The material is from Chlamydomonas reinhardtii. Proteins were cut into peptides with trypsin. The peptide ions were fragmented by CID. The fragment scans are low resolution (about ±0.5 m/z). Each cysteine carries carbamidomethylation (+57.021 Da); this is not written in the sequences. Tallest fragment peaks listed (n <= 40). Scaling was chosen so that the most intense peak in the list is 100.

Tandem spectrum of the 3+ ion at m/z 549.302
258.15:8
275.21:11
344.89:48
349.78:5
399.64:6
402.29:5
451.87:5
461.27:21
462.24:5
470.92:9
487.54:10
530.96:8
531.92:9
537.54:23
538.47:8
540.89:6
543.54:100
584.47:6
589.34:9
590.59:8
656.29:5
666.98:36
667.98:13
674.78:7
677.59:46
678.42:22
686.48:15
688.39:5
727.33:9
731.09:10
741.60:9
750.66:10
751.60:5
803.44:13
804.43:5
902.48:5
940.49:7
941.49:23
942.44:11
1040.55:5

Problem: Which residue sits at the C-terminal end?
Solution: Lysine, K.

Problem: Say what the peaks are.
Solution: 275.21 [y2 +QK], 461.27 [y4 +GE], 589.34 [y5 +K], 688.39 [y6 +V], 344.89 [y6^2], 803.44 [y7 +D], 402.29 [y7^2], 902.48 [y8 +V], 451.87 [y8^2], 487.54 [y9^2 +A], 666.98 [y12^2 +PYV], 731.09 [y13^2 +K], 686.48 [b13^2], 258.15 [y2-17], 656.29 [b6-17], 940.49 [b9-18], 470.92 [b9-18^2], 1040.55 [b10-17], 584.47 [b11-18^2], 677.59 [b13-18^2], 741.60 [b14-18^2], 750.66 [b14^2 or y14-18^2], 543.54 [precursor-18^3], 462.24 [y4 M+1], 804.43 [y7 M+1]

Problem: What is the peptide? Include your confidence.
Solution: QGKPYVAVDVKGEQK, probability 99%

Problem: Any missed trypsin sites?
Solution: 1, located after K11.

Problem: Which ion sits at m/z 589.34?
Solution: For m/z 589.34, the assignment is y5: the last 5 residues (KGEQK), charge 1+.